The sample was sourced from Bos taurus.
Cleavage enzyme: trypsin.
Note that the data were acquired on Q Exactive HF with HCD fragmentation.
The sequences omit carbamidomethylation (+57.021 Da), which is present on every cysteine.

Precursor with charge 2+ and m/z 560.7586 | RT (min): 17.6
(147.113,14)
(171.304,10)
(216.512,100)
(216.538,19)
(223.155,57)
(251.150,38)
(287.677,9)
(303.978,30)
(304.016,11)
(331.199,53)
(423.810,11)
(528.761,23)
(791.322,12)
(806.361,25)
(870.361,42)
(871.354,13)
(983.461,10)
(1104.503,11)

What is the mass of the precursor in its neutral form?
1119.503 Da, from (m/z − 1.00728) × 2.

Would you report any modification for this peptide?
Yes. To report: oxidation on M5.

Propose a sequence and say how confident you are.
HIYNM[+15.9949]DPSK
P(correct): 0.99

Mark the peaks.
y1 = 147.113, a2 = 223.155, b2 = 251.150, y3 = 331.199, parent-CH4SO^2 = 528.761, y7 = 870.361, y8 = 983.461

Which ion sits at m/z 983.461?
Peak m/z 983.461 -> y8: the last 8 residues (IYNMDPSK), charge 1+.